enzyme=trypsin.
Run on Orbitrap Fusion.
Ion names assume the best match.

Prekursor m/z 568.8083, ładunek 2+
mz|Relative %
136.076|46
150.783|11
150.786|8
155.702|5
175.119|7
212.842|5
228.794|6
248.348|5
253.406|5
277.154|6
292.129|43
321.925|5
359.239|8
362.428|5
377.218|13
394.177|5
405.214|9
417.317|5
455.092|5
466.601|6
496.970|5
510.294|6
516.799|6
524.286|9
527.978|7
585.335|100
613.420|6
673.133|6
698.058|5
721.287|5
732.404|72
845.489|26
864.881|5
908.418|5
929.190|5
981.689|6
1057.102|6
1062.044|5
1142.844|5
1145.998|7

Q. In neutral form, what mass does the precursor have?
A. 1135.602 Da, calculated as (m/z − 1.00728) × 2.

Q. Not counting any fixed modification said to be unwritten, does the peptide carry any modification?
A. No modifications to list.

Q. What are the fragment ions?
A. 136.076 is imm(Y) | 175.119 is y(1) | 277.154 is internal YL | 292.129 is b(3) | 359.239 is y(3) | 377.218 is a(4) | 405.214 is b(4) | 524.286 is y(9)-H2O^2+ | 585.335 is y(5) | 732.404 is y(6) | 845.489 is y(7)

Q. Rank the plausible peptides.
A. AGYLFPEIAR - 99%

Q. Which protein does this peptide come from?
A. Aminotransferase class I/classII large domain-containing protein (CHLRE_17g734200v5, A8IW39), residues 48 to 57.